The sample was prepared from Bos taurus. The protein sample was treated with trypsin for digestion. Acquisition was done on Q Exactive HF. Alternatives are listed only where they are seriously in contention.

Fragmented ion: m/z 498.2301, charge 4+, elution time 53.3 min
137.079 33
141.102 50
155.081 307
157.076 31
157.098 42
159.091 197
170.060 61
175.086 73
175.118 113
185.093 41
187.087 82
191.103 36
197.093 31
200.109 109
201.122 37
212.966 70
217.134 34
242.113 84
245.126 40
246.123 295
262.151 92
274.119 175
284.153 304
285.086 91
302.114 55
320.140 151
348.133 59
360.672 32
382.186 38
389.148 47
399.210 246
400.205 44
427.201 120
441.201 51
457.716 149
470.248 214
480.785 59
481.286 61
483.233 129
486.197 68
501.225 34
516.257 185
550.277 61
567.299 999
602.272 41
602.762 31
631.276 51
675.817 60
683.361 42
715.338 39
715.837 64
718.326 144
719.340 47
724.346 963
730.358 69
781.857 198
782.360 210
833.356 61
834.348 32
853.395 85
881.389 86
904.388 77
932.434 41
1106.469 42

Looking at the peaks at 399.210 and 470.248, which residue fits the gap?
Delta = 71.038; match: alanine (A) (residue mass 71.037).

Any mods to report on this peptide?
Yes, modified as follows: oxidation on W10.

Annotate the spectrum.
155.081  b2
157.098  internal-PS-CO
159.091  W immonium
175.118  y1
185.093  internal-PS
191.103  y3-H2O^2
200.109  y3^2
242.113  b3
245.126  y2-NH3
246.123  internal-SW-CO
262.151  y2
274.119  internal-SW
284.153  y5^2
302.114  internal-WD
382.186  y3-NH3
389.148  internal-SWD
399.210  y3
457.716  y7-H2O^2
470.248  y4
483.233  y11^3
486.197  internal-PSWD
516.257  internal-DPFR
550.277  y5-NH3
567.299  y5
675.817  y10^2
715.338  y11-H2O^2
715.837  y11-NH3^2
718.326  internal-PFRDW(ox)
724.346  y11^2
730.358  y6
781.857  y12^2
782.360  y12^2 13C
881.389  internal-PFRDW(ox)Y
932.434  y7

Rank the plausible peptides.
GPSWDPFRDW(ox)YPAHSR (90%)

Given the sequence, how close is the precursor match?
A theoretical m/z of 498.2302 puts the error at -0.3 ppm.

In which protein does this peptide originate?
Heat shock protein beta-1 (HSPB1, Q3T149), residues 13 to 28.

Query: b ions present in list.
b2 and b3.